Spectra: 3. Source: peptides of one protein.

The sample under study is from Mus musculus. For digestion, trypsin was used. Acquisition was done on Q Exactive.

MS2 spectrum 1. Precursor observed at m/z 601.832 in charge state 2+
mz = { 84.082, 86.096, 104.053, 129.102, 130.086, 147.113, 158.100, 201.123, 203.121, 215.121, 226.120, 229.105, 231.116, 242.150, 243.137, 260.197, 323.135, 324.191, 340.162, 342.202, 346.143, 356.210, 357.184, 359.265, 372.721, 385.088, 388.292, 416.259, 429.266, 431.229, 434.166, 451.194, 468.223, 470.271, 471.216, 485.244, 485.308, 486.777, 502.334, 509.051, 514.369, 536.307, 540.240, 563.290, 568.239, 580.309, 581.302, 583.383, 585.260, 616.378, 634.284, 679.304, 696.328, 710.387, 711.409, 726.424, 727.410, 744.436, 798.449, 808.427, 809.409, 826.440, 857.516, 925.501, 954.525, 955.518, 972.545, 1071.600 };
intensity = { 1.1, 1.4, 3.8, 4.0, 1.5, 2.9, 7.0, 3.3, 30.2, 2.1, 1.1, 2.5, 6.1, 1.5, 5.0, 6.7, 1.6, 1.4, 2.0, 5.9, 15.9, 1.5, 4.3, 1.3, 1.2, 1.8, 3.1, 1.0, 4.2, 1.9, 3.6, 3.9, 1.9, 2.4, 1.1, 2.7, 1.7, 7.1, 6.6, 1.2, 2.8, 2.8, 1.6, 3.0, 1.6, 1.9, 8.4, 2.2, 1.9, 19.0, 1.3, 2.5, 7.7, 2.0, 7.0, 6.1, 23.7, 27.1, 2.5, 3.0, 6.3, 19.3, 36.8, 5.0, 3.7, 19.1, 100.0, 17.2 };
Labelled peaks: 84.08 [imm(K-NH3)], 86.10 [imm(L/I)], 104.05 [imm(M)], 129.10 [y1-H2O], 130.09 [y1-NH3], 147.11 [y1], 203.12 [a2], 231.12 [b2], 242.15 [internal LQ], 260.20 [y2], 346.14 [b3], 372.72 [y6++], 388.29 [y3], 429.27 [y7++], 470.27 [internal NNKI], 471.22 [internal DLQN], 485.24 [internal QNNK], 485.31 [y4-NH3], 486.78 [y8++], 502.33 [y4], 536.31 [y9++], 616.38 [y5], 727.41 [y6-NH3], 744.44 [y6], 857.52 [y7], 955.52 [y8-NH3], 972.55 [y8]
Putative peptide: MVDLQNNKIK
Confidence: 99%

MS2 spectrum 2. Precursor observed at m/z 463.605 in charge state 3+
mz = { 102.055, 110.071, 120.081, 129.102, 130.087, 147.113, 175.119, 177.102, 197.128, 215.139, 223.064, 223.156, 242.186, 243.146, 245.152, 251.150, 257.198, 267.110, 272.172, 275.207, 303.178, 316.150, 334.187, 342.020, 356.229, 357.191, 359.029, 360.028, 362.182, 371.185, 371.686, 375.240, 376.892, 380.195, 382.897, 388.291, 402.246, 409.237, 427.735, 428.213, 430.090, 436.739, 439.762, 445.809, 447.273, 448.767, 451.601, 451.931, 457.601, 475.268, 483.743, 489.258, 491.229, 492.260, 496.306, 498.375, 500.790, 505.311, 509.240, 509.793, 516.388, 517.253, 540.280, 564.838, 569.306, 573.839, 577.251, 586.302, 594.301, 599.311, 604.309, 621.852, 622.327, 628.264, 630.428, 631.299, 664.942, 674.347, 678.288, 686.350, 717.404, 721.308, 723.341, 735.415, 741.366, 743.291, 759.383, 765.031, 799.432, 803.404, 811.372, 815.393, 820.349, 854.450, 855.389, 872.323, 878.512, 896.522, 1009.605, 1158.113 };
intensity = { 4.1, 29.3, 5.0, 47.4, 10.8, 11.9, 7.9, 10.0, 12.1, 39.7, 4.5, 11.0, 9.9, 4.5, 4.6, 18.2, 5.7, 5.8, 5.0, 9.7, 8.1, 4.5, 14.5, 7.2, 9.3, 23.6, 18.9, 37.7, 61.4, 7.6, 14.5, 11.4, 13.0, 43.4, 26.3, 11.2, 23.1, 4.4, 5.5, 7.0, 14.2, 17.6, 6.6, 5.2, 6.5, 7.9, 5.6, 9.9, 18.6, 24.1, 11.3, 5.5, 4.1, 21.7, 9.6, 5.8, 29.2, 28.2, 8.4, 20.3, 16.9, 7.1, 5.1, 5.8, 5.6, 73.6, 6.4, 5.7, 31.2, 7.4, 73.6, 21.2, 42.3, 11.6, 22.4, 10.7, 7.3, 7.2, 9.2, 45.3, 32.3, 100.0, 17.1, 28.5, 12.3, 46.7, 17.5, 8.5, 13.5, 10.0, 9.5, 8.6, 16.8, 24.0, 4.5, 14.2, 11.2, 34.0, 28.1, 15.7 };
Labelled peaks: 102.06 [a1], 110.07 [imm(H)], 129.10 [y1-H2O], 130.09 [y1-NH3], 147.11 [y1], 215.14 [a2], 223.16 [internal IH-CO], 242.19 [internal KL], 243.15 [internal NK], 251.15 [internal IH], 257.20 [y2-H2O], 267.11 [internal EH], 275.21 [y2], 356.23 [internal NKL], 362.18 [b3-H2O], 371.19 [b6-H2O++], 380.20 [b3], 382.90 [y9+++], 388.29 [y3], 428.21 [b7-H2O++], 439.76 [y7-H2O++], 448.77 [y7++], 457.60 [p-H2O+++], 475.27 [b4-H2O], 492.26 [b8-H2O++], 496.31 [y8-H2O++], 498.38 [y4-H2O], 505.31 [y8++], 516.39 [y4], 517.25 [internal HLEH], 564.84 [y9-H2O++], 573.84 [y9++], 604.31 [b5-H2O], 621.85 [b10++], 622.33 [b5], 630.43 [y5], 741.37 [b6-H2O], 759.38 [b6], 878.51 [y7-H2O], 896.52 [y7], 1009.61 [y8]
Putative peptide: EIHLEHNKLKK
Confidence: 99%

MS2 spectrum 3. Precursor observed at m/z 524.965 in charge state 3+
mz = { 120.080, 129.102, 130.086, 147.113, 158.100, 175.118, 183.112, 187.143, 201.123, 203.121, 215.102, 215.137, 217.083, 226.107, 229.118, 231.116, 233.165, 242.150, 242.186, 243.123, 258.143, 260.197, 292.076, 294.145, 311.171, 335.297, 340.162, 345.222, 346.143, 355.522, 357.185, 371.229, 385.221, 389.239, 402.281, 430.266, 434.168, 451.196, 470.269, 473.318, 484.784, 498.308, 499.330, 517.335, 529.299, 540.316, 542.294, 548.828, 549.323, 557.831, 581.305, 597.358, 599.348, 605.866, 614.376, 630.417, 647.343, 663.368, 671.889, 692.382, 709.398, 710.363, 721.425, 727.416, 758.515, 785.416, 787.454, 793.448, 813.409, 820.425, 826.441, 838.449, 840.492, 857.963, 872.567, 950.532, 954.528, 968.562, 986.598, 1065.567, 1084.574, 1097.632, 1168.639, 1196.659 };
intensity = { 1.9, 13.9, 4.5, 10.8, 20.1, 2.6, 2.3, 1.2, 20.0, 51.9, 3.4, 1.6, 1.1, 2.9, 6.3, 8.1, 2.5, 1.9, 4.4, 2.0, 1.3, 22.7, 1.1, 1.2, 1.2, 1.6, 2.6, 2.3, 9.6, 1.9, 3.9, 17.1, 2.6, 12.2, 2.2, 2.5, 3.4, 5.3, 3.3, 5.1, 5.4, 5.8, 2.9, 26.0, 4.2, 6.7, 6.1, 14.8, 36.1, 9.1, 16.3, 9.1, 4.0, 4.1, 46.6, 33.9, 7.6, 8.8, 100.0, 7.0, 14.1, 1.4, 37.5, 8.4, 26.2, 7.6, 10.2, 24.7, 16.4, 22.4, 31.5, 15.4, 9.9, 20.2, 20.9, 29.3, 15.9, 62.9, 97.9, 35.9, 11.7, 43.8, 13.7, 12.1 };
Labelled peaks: 129.10 [y1-H2O], 130.09 [y1-NH3], 147.11 [y1], 201.12 [internal DL-CO], 203.12 [a2], 215.10 [internal VD], 229.12 [internal DL], 231.12 [b2], 242.15 [internal LQ], 242.19 [y2-H2O], 258.14 [internal KE], 260.20 [y2], 346.14 [b3], 357.19 [internal NNK], 371.23 [y3-H2O], 389.24 [y3], 470.27 [internal NNKI], 499.33 [y4-H2O], 517.34 [y4], 548.83 [y9-H2O++], 549.32 [y9-NH3++], 557.83 [y9++], 605.87 [y10-NH3++], 614.38 [y10++], 630.42 [y5], 663.37 [y11-NH3++], 671.89 [y11++], 721.43 [y12++], 758.52 [y6], 986.60 [y8], 1097.63 [y9-NH3]
Putative peptide: MVDLQNNKIKEIK
Confidence: 99%

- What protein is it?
  Asporin (Aspn, Q99MQ4).

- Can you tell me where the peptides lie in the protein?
  MVDLQNNKIK (99-108), MVDLQNNKIKEIK (99-111), EIHLEHNKLKK (286-296).

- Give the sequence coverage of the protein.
  Covered: 24 of 373 residues = 6%.